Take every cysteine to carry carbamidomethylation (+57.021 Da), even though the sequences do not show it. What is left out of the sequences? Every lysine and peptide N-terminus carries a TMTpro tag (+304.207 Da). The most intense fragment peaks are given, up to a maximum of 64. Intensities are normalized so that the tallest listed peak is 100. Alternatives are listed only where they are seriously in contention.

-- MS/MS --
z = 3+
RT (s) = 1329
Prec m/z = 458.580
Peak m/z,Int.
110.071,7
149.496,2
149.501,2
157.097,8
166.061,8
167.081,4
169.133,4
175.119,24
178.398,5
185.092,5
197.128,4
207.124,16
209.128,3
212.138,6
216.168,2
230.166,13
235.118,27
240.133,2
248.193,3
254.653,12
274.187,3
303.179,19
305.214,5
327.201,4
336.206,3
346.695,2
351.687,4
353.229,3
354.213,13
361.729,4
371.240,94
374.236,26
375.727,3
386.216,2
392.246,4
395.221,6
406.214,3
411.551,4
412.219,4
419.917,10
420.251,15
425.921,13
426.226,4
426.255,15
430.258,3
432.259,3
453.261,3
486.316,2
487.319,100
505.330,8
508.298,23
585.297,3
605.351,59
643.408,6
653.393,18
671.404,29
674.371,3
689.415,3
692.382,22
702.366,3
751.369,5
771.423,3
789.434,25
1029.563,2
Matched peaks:
175.12	y1
274.19	y2
371.24	y3
508.30	y4
254.65	y4^2+
605.35	y5
303.18	y5^2+
692.38	y6
346.70	y6^2+
789.43	y7
395.22	y7^2+
585.30	b2
353.23	y3-H2O
354.21	y3-NH3
674.37	y6-H2O
771.42	y7-H2O
386.22	y7-H2O^2+
487.32	b2-H3PO4
671.40	b4-H3PO4
751.37	b4-H2O
453.26	b6-H3PO4^2+
425.92	p-H3PO4^3+
157.10	int(PS-CO)
167.08	int(PS-H2O)
169.13	int(PV-CO)
185.09	int(PS)
197.13	int(PV)
207.12	int(PH-CO)
235.12	int(PH)
110.07	imm H
305.21	tag ion
426.26	p-H3PO4^3+ isotope
Sequence: S(ph)LPSPHPVR
Assignment confidence: 0.99
Mods: phosphorylation on S1
Calculated monoisotopic mass: 1372.7189 Da
Protein match: Centromere-associated protein E (CENPE, Q02224)

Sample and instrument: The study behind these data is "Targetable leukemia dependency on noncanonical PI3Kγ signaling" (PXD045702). This sample is of Homo sapiens origin. Sample details: extract: phosphopeptide enrichment (Fe-NTA). Enzyme: trypsin. Note that the data were acquired on Orbitrap Fusion Lumos with HCD fragmentation.